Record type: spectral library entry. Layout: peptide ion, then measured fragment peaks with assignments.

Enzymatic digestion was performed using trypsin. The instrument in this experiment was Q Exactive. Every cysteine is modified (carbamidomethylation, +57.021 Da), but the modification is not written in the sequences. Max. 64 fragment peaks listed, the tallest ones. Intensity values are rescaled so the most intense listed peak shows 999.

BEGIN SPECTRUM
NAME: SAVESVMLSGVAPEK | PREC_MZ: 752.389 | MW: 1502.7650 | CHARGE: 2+
Ion m/z,Relative,ion
102.055,95,E immonium
104.053,195,M immonium
106.049,36,
120.081,145,
129.102,166,y_1-H2O+
130.086,103,y_1-NH3+
136.075,281,
143.117,38,internal-AV-CO
147.112,287,y_1+
159.076,359,b_2+
159.112,55,internal-SV-CO
169.096,73,internal-AP
171.112,33,internal-AV
173.128,100,internal-LS-CO
175.118,56,
187.107,58,internal-SV
199.070,110,
199.106,150,internal-PE-CO
199.181,54,
201.106,31,
201.123,158,internal-LS
207.112,233,
213.123,175,
215.138,44,
227.102,254,internal-PE
229.117,181,internal-VE
233.164,60,
235.107,184,
240.133,121,b_3-H2O+
244.128,64,internal-SGV
258.144,463,b_3+
261.155,203,
276.154,136,y_2+
298.139,247,internal-APE
315.165,53,internal-SGVA
316.149,141,internal-VES
327.164,105,
373.207,999,y_3+
387.183,65,b_4+
417.215,31,
426.232,123,y_4-H2O+
432.169,34,
438.198,67,
442.262,33,
442.324,68,
444.243,480,y_4+
456.207,120,b_5-H2O+
474.221,45,b_5+
545.375,32,
555.271,41,b_6-H2O+
583.284,36,
600.332,171,y_6+
687.365,363,y_7+
717.876,34,
734.068,33,
772.355,239,
800.444,164,y_8+
931.486,235,y_9+
944.700,37,
1030.559,38,y_10+
1117.576,92,y_11+
1118.602,63,
1163.777,47,
1246.616,57,y_12+
END SPECTRUM
Certainty: 0.99

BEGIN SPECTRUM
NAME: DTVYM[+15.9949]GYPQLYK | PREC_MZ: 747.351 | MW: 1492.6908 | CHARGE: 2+
Ion m/z,Relative,ion
101.070,85,Q immonium
104.982,33,
115.086,180,
120.081,87,
124.090,31,
129.064,54,
129.102,292,y_1-H2O+
130.086,226,y_1-NH3+
136.075,965,Y immonium
144.065,168,
147.112,387,y_1+
159.091,38,
166.578,38,
175.118,57,
187.143,80,
189.087,230,a_2+
195.075,46,
199.071,374,b_2-H2O+
201.122,39,internal-TV
213.087,46,
215.139,49,
216.098,36,
217.081,437,b_2+
226.118,664,internal-PQ
230.081,380,
235.144,77,
249.160,43,
270.143,86,
298.138,509,b_3-H2O+
304.130,50,
310.175,256,y_2+
311.106,93,internal-YM[+15.9949]
316.149,88,b_3+
339.201,411,internal-PQL
368.125,73,internal-YM[+15.9949]G
404.159,37,
406.532,52,
423.258,112,y_3+
442.356,186,
474.269,70,
502.262,107,internal-YPQL
503.197,56,
522.252,72,
536.862,48,
559.284,51,
648.366,999,y_5+
654.315,45,
756.512,50,
811.430,73,y_6+
868.444,379,y_7+
951.473,67,
1015.263,57,
1015.483,120,y_8+
1089.419,62,
1093.101,64,
1394.119,66,
END SPECTRUM
Certainty: 0.99

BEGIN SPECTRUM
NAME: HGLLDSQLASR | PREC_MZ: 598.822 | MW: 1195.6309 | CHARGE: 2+
Ion m/z,Relative,ion
101.071,26,Q immonium
102.055,33,
110.071,837,H immonium
112.087,22,R-NH3 immonium
115.086,25,
116.071,31,
120.081,59,
122.072,29,
129.102,148,
130.086,42,
136.075,153,
143.081,18,
147.112,74,
158.092,68,y_1-NH3+
167.092,59,a_2+
172.108,19,
173.127,22,
173.376,17,
175.118,172,y_1+
185.164,42,
187.107,31,
195.087,437,b_2+
197.218,17,
199.180,999,
201.122,18,
215.102,42,
217.081,43,
227.175,389,
232.140,37,
237.123,36,
290.160,113,b_3-H2O+
298.141,34,internal-LDS-H2O
308.172,66,b_3+
316.151,36,internal-LDS
331.123,17,internal-DSQ
338.721,18,
387.183,20,
412.191,19,
429.219,170,
442.571,31,
446.270,24,y_4+
493.217,119,
592.282,187,
656.277,69,
661.358,230,y_6+
693.329,452,
757.326,97,
776.389,46,y_7+
808.356,456,
872.354,154,
889.462,107,y_8+
890.442,47,
907.419,819,
971.421,192,
1002.550,74,y_9+
1020.509,44,
1059.579,261,y_10+
END SPECTRUM
Certainty: 0.99

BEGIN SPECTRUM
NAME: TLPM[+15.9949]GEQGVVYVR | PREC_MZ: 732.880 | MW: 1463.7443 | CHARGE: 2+
Ion m/z,Relative,ion
101.071,25,Q immonium
115.087,26,
120.081,22,
129.103,53,
147.113,19,
153.102,75,
175.119,115,y_1+
181.097,71,
187.072,22,internal-GE
187.145,222,a_2+
197.129,107,b_2-H2O+
201.124,47,
215.139,121,b_2+
230.096,54,
238.119,27,
245.078,22,
245.096,137,internal-PM[+15.9949]
258.091,95,
258.145,29,
272.172,49,
274.188,20,y_2+
276.156,33,
293.092,35,
302.117,25,internal-PM[+15.9949]G
310.213,28,
317.176,62,
328.224,21,
329.128,46,
345.156,122,
367.162,24,
389.241,31,
420.225,20,y_3-NH3+
431.159,50,internal-PM[+15.9949]GE
437.252,107,y_3+
459.257,61,
489.160,29,
495.221,19,
536.319,110,y_4+
546.290,43,
559.221,26,internal-PM[+15.9949]GEQ
569.734,28,
570.234,48,
585.310,31,
592.287,31,
635.391,37,y_5+
649.310,139,
692.410,275,y_6+
803.447,29,y_7-NH3+
809.341,202,
811.337,26,
820.470,245,y_7+
822.397,51,
880.378,409,
882.380,28,
949.508,69,y_8+
989.513,42,y_9-NH3+
1006.532,825,y_9+
1040.408,243,
1089.569,216,y_10-CH4SO+
1120.434,25,
1137.463,999,
1153.566,136,y_10+
1186.624,606,y_11-CH4SO+
1250.627,569,y_11+
END SPECTRUM
Certainty: 0.99

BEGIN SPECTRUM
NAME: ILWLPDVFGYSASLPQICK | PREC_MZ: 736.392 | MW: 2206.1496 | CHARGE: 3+
Ion m/z,Relative,ion
159.092,269,W immonium
173.128,15,internal-SL-CO
185.092,16,internal-PD-CO
193.097,38,
198.124,19,internal-PQ-CO
199.181,129,a_2+
201.124,19,internal-SL
213.088,141,internal-PD
226.119,213,internal-PQ
227.175,86,b_2+
228.098,21,
255.148,21,
272.176,70,internal-LW-CO
274.122,15,internal-IC
289.134,14,y_2-H2O+
290.115,43,y_2-NH3+
300.171,73,internal-LW
302.921,13,
307.143,190,y_2+
312.155,137,internal-PDV
323.173,66,y_5++
339.203,95,internal-LPQ
368.234,19,
413.255,188,b_3+
420.227,169,y_3+
425.238,13,internal-LPDV
431.229,25,
459.225,51,internal-PDVF
498.235,16,
499.234,51,internal-PQIC
516.246,19,internal-PDVFG
526.340,68,b_4+
548.287,24,y_4+
611.312,28,
630.329,14,
645.340,999,y_5+
651.316,26,
679.306,34,internal-PDVFGY
679.378,22,
708.578,14,
724.404,39,
748.333,44,
758.426,98,y_6+
808.383,14,
837.392,15,
837.485,32,b_7+
845.458,199,y_7+
861.425,14,
875.872,18,
906.394,32,
916.496,108,y_8+
924.409,14,
1003.525,128,y_9+
1014.145,17,
1033.484,30,
1034.603,15,
1041.581,23,b_9+
1153.682,15,
1204.652,17,b_10+
1223.610,70,y_11+
1355.541,16,
1543.270,51,
2189.854,22,
2263.307,26,
END SPECTRUM
Certainty: 0.99